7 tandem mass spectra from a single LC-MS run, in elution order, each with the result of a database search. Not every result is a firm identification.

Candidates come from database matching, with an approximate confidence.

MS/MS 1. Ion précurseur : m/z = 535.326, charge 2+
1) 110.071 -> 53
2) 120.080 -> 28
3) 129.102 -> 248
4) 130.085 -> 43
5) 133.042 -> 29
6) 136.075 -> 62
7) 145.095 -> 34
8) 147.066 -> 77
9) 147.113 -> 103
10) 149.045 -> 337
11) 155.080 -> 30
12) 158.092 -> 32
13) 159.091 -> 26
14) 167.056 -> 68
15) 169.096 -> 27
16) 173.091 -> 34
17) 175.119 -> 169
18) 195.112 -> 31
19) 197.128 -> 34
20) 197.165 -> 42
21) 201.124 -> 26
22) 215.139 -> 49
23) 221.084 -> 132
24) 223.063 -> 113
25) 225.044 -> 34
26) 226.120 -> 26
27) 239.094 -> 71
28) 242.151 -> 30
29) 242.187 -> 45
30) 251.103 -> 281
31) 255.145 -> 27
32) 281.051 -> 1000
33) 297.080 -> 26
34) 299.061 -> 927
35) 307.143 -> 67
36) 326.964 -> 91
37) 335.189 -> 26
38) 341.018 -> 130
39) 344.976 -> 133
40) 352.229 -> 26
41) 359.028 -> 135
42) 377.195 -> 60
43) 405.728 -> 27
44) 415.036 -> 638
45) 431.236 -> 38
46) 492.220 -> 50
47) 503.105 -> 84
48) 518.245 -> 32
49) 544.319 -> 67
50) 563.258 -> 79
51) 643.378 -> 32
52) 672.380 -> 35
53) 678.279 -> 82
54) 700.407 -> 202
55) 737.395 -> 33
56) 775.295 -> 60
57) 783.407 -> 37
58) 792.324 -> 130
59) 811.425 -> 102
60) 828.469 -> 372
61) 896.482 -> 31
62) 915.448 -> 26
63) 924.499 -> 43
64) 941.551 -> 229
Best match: KLQGVLQQR
ID confidence: confident
Next best: n/a
Mods: none | Calculated mass: 1068.6404 Da | Protein match: Heat shock protein 75 kDa, mitochondrial (TRAP1, Q2TBI4)
Interpreted peaks: {"175.119": "y1", "431.236": "y3", "544.319": "y4", "700.407": "y6", "828.469": "y7", "941.551": "y8", "242.187": "b2", "158.092": "y1-NH3"}
Apparently also in the isolation window: DYNDADMAR, 2+, precursor 535.71. Ions: y3 377.195, y4 492.220, y5 563.258, y7 792.324

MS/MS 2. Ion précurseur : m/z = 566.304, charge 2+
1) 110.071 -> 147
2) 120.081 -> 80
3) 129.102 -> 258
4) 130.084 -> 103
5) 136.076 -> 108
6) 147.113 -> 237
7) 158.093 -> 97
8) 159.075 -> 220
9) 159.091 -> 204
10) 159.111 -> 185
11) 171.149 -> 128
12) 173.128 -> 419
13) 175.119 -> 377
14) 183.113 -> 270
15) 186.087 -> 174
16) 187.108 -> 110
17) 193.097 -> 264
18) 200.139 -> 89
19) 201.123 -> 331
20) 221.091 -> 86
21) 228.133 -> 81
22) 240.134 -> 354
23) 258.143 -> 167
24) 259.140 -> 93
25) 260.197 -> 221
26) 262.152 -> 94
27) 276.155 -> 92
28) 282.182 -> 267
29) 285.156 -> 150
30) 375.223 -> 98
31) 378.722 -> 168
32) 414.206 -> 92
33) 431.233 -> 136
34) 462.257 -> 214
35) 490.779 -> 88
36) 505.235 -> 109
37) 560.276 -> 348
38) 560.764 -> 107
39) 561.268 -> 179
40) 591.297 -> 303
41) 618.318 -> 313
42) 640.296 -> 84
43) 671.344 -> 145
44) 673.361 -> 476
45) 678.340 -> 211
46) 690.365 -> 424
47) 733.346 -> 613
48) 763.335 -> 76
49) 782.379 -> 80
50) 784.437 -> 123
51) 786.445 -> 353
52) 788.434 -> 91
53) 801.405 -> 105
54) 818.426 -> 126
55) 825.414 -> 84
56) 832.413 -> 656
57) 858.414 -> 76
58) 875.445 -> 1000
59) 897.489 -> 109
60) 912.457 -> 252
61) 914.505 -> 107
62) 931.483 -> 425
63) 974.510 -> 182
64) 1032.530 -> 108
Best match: VTVVDINESR
ID confidence: confident
Next best: n/a
Mods: none | Calculated mass: 1130.5932 Da | Protein match: UDP-glucose 6-dehydrogenase (UGDH, P12378)
Interpreted peaks: {"175.119": "y1", "262.152": "y2", "505.235": "y4", "618.318": "y5", "733.346": "y6", "832.413": "y7", "931.483": "y8", "1032.530": "y9", "201.123": "b2", "158.093": "y1-NH3", "183.113": "b2-H2O", "282.182": "b3-H2O", "173.128": "a2"}

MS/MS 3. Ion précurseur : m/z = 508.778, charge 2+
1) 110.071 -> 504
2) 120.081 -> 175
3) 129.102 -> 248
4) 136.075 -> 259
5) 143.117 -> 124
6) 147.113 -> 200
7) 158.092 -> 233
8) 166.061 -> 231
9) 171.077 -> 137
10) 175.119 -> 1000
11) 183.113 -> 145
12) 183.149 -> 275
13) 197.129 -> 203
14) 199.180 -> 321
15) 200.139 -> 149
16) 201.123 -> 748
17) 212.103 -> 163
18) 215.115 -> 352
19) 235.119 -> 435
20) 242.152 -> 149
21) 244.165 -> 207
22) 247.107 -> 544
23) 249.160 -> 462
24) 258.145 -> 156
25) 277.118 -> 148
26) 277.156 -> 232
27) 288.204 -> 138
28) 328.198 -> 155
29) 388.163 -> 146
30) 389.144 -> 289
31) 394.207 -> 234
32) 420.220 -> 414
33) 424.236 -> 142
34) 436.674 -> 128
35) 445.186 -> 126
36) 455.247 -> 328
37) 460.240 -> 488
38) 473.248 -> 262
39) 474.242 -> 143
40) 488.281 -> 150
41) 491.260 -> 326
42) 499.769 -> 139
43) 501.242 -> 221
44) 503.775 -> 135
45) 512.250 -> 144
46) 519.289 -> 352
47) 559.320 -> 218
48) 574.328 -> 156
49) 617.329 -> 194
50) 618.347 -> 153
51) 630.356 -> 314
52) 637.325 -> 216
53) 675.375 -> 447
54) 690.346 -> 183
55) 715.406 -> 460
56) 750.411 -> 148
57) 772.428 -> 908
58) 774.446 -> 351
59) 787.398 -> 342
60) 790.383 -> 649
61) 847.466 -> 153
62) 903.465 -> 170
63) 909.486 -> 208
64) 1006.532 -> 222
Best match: ILC[Carbamidomethyl]ASLSPR
ID confidence: confident
Next best: n/a
Mods: carbamidomethylation on C3 | Calculated mass: 1015.5485 Da | Protein match: Xaa-Pro aminopeptidase 1 (XPNPEP1, Q1JPJ2)
Interpreted peaks: {"175.119": "y1", "559.320": "y5", "630.356": "y6", "790.383": "y7", "903.465": "y8", "158.092": "y1-NH3", "199.180": "a2", "499.769": "parent-H2O++"}

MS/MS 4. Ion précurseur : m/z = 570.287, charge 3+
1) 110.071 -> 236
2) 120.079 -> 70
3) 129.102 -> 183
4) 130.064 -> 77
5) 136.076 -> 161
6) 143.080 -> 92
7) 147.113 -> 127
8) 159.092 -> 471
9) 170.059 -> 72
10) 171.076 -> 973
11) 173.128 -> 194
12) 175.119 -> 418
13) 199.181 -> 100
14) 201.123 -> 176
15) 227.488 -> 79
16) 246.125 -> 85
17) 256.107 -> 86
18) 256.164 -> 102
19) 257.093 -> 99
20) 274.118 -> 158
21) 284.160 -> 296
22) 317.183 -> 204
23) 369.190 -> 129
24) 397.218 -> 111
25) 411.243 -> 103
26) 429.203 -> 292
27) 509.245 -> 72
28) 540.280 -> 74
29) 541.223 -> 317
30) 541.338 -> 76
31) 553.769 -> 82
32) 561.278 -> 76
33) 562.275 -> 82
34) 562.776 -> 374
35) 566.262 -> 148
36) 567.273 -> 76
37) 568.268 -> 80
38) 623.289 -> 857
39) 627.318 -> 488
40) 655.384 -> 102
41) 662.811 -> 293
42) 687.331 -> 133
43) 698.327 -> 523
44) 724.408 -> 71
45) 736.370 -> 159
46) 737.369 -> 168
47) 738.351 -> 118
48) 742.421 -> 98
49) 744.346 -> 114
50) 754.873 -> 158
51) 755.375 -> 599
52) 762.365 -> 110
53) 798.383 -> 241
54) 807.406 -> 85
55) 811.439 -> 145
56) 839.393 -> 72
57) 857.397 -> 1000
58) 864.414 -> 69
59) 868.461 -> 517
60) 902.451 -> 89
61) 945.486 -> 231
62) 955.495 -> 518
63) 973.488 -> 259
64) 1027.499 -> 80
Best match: RISIAGGSC[Carbamidomethyl]AIGGGYGGR
ID confidence: confident
Next best: n/a
Mods: carbamidomethylation on C9 | Calculated mass: 1707.8475 Da
Interpreted peaks: {"175.119": "y1", "509.245": "y5", "566.262": "y6", "623.289": "y7", "736.370": "y8", "807.406": "y9", "541.338": "b5", "655.384": "b7", "742.421": "b8", "902.451": "b9", "973.488": "b10", "724.408": "b8-H2O", "945.486": "a10", "136.076": "immonium Y"}

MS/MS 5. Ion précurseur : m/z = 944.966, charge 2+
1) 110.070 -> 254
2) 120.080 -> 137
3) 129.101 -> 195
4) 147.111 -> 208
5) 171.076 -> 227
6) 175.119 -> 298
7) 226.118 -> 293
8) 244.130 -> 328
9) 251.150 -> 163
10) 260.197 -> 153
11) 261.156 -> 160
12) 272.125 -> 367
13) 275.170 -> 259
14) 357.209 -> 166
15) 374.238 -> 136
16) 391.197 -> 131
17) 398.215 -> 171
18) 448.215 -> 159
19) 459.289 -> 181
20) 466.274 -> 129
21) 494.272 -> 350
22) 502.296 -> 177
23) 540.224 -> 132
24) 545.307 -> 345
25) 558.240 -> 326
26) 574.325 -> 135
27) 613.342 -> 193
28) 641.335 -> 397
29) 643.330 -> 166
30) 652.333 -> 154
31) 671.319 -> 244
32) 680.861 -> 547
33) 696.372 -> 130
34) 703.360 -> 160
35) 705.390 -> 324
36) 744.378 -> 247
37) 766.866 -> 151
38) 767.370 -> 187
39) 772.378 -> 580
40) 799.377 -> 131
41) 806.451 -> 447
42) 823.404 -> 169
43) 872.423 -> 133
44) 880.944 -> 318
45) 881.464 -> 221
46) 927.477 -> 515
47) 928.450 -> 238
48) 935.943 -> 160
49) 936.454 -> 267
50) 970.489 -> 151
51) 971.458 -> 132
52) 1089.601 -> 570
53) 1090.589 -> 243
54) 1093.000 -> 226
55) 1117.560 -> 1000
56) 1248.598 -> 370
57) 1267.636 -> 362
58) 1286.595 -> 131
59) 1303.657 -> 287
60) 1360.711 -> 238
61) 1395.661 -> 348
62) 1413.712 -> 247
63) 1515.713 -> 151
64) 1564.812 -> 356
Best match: KDIHFMPC[Carbamidomethyl]SGLTGANLK
ID confidence: likely
Next best: KDIHFMPC[Carbamidomethyl]SGLTGANIK (unlikely)
These differ only by I and L, which have the same mass.
Interpreted peaks, assuming the first: {"147.111": "y1", "260.197": "y2", "374.238": "y3", "502.296": "y5", "1117.560": "y11", "1248.598": "y12", "1395.661": "y13", "766.866": "y14++", "823.404": "y15++", "244.130": "b2", "357.209": "b3", "494.272": "b4", "641.335": "b5", "772.378": "b6", "1286.595": "b11", "1515.713": "b14", "129.101": "y1-H2O", "872.423": "y16-NH3++", "226.118": "b2-H2O", "466.274": "a4", "613.342": "a5", "744.378": "a6", "936.454": "parent-NH3++", "398.215": "IHF internal", "110.070": "immonium H", "120.080": "immonium F", "767.370": "y14++ iso1"}

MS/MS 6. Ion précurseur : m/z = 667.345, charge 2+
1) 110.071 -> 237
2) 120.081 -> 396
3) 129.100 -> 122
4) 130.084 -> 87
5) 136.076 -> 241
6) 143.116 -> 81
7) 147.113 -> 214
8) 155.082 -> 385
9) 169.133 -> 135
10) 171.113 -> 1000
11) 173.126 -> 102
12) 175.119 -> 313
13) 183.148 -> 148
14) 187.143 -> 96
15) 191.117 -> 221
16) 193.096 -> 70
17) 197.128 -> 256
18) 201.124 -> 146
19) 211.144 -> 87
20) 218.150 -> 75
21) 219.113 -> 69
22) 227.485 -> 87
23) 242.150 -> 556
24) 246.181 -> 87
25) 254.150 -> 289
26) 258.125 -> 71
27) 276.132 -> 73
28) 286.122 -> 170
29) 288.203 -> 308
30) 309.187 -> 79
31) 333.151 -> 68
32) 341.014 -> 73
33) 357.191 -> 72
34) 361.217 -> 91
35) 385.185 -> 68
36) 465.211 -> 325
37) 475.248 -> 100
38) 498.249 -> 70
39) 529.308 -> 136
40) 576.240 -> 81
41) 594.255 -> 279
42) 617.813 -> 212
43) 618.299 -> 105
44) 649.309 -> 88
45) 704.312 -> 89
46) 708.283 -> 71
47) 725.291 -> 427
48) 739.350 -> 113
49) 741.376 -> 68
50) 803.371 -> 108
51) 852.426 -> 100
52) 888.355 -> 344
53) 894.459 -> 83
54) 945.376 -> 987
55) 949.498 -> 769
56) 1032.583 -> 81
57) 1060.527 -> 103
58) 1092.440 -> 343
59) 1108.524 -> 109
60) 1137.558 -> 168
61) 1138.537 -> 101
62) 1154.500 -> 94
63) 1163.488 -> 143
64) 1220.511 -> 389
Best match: VPGMPLSDQYVK
ID confidence: confident
Next best: n/a
Mods: none | Calculated mass: 1332.6748 Da
Interpreted peaks: {"147.113": "y1", "246.181": "y2", "949.498": "y8", "475.248": "y8++", "1137.558": "y10", "617.813": "y11++", "197.128": "b2", "254.150": "b3", "129.100": "y1-H2O", "130.084": "y1-NH3", "169.133": "a2", "286.122": "PGM internal", "136.076": "immonium Y"}
Apparently also in the isolation window: IGAFGYMEC[Carbamidomethyl]SAK, 2+, precursor 667.30. Ions: b2 171.113, y2 218.150, b3 242.150, y4 465.211, y5 594.255, y6 725.291, y7 888.355, y8 945.376, y9 1092.440, y10 1163.488, y11 1220.511

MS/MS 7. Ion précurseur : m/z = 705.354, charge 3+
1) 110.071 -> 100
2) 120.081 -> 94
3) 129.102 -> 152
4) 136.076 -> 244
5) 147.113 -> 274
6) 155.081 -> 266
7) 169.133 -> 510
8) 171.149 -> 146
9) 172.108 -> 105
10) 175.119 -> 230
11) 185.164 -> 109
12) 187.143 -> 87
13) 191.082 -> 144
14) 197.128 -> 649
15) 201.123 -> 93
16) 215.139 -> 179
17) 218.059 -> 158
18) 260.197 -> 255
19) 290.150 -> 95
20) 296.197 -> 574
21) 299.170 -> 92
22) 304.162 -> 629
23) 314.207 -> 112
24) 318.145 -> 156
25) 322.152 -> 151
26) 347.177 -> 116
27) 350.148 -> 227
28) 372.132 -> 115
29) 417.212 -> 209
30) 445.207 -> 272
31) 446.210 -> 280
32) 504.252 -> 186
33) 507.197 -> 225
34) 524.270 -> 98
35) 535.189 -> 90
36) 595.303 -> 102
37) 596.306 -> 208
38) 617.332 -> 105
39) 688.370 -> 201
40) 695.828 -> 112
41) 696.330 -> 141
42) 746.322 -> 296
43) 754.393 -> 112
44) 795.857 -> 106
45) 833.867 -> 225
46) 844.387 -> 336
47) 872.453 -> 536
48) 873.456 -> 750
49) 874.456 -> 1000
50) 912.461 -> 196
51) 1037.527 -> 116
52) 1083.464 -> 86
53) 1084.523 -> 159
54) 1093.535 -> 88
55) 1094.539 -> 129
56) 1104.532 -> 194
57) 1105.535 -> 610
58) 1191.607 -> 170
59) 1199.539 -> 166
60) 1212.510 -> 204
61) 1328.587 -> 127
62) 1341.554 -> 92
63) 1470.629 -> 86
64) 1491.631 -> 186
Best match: ITVIPVYEDGDGTHLTGNGR
ID confidence: confident
Next best: n/a
Mods: none | Calculated mass: 2113.0440 Da | Protein match: Collagen alpha-1(XII) chain (COL12A1, F1N401)
Interpreted peaks: {"175.119": "y1", "504.252": "y5", "617.332": "y6", "754.393": "y7", "912.461": "y9", "1084.523": "y11", "1199.539": "y12", "1328.587": "y13", "1491.631": "y14", "746.322": "y14++", "795.857": "y15++", "844.387": "y16++", "215.139": "b2", "314.207": "b3", "197.128": "b2-H2O", "296.197": "b3-H2O", "187.143": "a2", "110.071": "immonium H", "136.076": "immonium Y"}

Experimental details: Species: Bos taurus. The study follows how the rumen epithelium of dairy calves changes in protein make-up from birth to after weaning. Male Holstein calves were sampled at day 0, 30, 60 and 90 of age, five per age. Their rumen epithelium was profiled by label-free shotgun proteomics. Recorded for this sample: strain: Holstein; material: rumen epithelium. The proteins underwent trypsin digestion. Fragmentation: HCD; instrument: Q Exactive HF.